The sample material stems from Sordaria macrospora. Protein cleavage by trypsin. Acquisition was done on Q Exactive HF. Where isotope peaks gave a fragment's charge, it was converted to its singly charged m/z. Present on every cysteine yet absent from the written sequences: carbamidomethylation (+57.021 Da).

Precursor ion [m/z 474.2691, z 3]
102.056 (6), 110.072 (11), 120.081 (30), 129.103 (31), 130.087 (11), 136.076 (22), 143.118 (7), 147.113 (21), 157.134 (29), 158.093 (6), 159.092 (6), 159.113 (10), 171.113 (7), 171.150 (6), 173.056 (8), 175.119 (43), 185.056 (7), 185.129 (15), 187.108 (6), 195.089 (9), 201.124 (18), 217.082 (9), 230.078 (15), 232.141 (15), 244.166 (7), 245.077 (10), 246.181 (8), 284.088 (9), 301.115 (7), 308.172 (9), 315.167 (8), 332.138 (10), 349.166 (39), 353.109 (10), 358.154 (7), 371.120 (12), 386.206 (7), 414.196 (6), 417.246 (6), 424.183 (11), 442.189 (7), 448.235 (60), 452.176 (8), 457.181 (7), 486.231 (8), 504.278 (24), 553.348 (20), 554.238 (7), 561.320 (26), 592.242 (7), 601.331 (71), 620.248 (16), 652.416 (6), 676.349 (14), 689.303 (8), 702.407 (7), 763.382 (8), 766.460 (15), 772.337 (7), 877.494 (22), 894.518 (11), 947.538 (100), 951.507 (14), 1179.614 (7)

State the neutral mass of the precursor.
Multiplying (m/z − 1.00728) by 3 gives a neutral mass of 1419.785 Da.

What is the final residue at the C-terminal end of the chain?
K, that is, lysine.

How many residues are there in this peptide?
14 residues.

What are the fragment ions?
y1 (147.113); y2 (246.181); y5 (553.348); y6 (652.416); y7 (766.460); y8 (894.518); b2 (185.129); b5 (414.196); y1-H2O (129.103); y1-NH3 (130.087); y8-NH3 (877.494); a2 (157.134); a5 (386.206); internal DGG (230.078); internal ADGG (301.115); internal GHI (308.172); immonium H (110.072)

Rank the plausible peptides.
IADGGIQNVGHIVK
Certainty: 0.99
Not ruled out: n/a

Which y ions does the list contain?
y1, y2, y5, y6, y7 and y8.

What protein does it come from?
Inosine-5'-monophosphate dehydrogenase (SMACR_02848, A0A8S8ZTT4), residues 371 to 384.

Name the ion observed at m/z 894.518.
What appears at m/z 894.518 is y8, namely the last 8 residues (QNVGHIVK), charge 1+.

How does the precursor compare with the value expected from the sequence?
Error in ppm: +1.4 (calculated m/z 474.2684).